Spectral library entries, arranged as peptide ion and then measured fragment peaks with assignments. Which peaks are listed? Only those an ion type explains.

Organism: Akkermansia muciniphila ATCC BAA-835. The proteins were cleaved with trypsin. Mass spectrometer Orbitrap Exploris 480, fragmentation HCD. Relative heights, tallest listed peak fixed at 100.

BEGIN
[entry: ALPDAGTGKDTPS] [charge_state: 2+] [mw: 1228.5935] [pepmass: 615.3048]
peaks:
157.1335(25%) (a2)
185.0932(11%) (y2-H2O)
185.1287(10%) (b2)
203.1028(46%) (y2)
213.0872(32%) (internal PD)
284.1238(15%) (internal PDA)
514.2386(24%) (y11-H2O²⁺)
523.2433(100%) (y11²⁺)
604.2968(12%) (y6)
705.3359(8%) (y7)
762.3678(18%) (y8)
815.3923(6%) (y9-H2O)
833.4000(27%) (y9)
948.4264(24%) (y10)
1027.5040(7%) (b11)
1045.4801(21%) (y11)
END
Est. probability: 99%